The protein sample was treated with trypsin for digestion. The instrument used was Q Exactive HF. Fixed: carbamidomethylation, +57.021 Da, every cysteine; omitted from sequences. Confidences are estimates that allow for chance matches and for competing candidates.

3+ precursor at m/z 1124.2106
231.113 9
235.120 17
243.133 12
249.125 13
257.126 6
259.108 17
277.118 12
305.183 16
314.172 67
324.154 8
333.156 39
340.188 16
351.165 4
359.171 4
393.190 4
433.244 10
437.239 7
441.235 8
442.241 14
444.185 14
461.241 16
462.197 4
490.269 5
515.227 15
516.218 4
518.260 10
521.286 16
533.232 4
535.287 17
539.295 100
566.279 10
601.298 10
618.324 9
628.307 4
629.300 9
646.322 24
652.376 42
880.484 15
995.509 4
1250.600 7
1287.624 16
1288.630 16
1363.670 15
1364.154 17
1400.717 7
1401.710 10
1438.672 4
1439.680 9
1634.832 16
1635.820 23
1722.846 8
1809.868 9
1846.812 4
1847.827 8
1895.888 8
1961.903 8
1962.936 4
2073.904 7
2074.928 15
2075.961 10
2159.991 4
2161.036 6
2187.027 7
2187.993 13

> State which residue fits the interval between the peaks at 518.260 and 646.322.
Gap of 128.062 observed, consistent with residue mass 128.059 for glutamine (Q).

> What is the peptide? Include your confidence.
{"ALEFGQPEPIETYSSSPHLYEDLDIPHGTK": "99%"}

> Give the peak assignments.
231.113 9 unassigned
235.120 17 int(PH)
243.133 12 int(LE)
249.125 13 int(EF-CO)
257.126 6 unassigned
259.108 17 int(EF-H2O)
277.118 12 int(EF)
305.183 16 y3
314.172 67 b3
324.154 8 int(PEP)
333.156 39 int(FGQ)
340.188 16 int(EPI)
351.165 4 unassigned
359.171 4 unassigned
393.190 4 int(PHGT)
433.244 10 a4
437.239 7 int(PEPI)
441.235 8 int(PIET)
442.241 14 y4
444.185 14 unassigned
461.241 16 b4
462.197 4 int(EFGQ)
490.269 5 a5
515.227 15 unassigned
516.218 4 unassigned
518.260 10 b5
521.286 16 y5-H2O
533.232 4 unassigned
535.287 17 unassigned
539.295 100 y5
566.279 10 unassigned
601.298 10 unassigned
618.324 9 a6
628.307 4 b6-H2O
629.300 9 b6-NH3
646.322 24 b6
652.376 42 y6
880.484 15 y8
995.509 4 y9
1250.600 7 unassigned
1287.624 16 y11
1288.630 16 y11 isotope
1363.670 15 unassigned
1364.154 17 unassigned
1400.717 7 y12
1401.710 10 y12 isotope
1438.672 4 unassigned
1439.680 9 unassigned
1634.832 16 y14
1635.820 23 unassigned
1722.846 8 unassigned
1809.868 9 unassigned
1846.812 4 unassigned
1847.827 8 unassigned
1895.888 8 y17
1961.903 8 unassigned
1962.936 4 unassigned
2073.904 7 unassigned
2074.928 15 unassigned
2075.961 10 unassigned
2159.991 4 y19
2161.036 6 unassigned
2187.027 7 unassigned
2187.993 13 unassigned

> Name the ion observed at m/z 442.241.
The ion y4 gives the peak at m/z 442.241; it corresponds to the last 4 residues (HGTK), charge 1+.